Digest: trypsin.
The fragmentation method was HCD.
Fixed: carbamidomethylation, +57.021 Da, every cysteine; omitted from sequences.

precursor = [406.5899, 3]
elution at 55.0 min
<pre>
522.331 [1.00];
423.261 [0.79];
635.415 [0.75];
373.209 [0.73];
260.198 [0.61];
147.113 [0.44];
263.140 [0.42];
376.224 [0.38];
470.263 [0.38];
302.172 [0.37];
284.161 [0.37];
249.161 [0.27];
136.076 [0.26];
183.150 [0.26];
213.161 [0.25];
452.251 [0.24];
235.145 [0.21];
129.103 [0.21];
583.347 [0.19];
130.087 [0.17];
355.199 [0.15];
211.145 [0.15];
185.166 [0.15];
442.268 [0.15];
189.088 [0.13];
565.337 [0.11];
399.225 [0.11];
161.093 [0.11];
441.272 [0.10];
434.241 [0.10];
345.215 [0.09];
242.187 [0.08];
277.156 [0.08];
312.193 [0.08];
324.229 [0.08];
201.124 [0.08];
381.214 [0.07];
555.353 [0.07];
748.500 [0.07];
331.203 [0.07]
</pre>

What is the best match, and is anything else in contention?
* TSLAPIIVYIK (confidence 99%)

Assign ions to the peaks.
[(147.113, "y1"), (260.198, "y2"), (423.261, "y3"), (522.331, "y4"), (635.415, "y5"), (748.500, "y6"), (189.088, "b2"), (302.172, "b3"), (373.209, "b4"), (470.263, "b5"), (583.347, "b6"), (129.103, "y1-H2O"), (130.087, "y1-NH3"), (242.187, "y2-H2O"), (284.161, "b3-H2O"), (355.199, "b4-H2O"), (452.251, "b5-H2O"), (565.337, "b6-H2O"), (161.093, "a2"), (345.215, "a4"), (442.268, "a5"), (555.353, "a6"), (183.150, "PI-CO internal"), (185.166, "IV-CO internal"), (201.124, "SL internal"), (211.145, "PI internal"), (213.161, "IV internal"), (235.145, "VY-CO internal"), (249.161, "YI-CO internal"), (263.140, "VY internal"), (277.156, "YI internal"), (324.229, "PII internal"), (376.224, "IVY internal"), (136.076, "immonium Y")]

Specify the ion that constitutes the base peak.
The peak at m/z 522.331 belongs to y4, i.e. the last 4 residues (VYIK), charge 1+.

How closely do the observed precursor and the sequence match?
Calc. m/z 406.5883, error +3.9 ppm.

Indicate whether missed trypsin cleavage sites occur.
None present.

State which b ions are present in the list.
b2, b3, b4, b5 and b6.